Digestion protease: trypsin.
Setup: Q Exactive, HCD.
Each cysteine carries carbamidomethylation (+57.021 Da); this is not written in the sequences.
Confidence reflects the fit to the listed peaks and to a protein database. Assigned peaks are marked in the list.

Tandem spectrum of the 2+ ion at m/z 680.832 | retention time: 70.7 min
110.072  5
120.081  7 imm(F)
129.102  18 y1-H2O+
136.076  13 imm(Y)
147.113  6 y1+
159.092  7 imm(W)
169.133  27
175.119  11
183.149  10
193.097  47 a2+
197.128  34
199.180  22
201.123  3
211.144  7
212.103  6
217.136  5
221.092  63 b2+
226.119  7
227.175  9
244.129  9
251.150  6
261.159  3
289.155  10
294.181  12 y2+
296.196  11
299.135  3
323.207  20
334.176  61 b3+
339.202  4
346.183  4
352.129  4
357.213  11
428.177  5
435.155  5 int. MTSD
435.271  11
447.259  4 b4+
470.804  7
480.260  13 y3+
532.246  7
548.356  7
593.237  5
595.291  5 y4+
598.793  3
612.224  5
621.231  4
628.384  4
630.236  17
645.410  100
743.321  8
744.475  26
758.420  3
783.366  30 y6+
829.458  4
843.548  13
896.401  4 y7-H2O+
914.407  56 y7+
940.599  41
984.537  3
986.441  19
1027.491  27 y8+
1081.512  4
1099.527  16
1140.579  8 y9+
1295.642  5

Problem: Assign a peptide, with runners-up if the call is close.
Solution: GYLIMTSDWFK
Assignment confidence: very high
Not ruled out: none found

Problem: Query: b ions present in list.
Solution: b2, b3 and b4.

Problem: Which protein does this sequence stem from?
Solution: Bleomycin hydrolase (PSYICH_LOCUS9097, A0A9P0CQS6), residues 410 to 420.

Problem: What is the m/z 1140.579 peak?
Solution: The ion y9+ accounts for m/z 1140.579: the last 9 residues (LIMTSDWFK), charge 1+.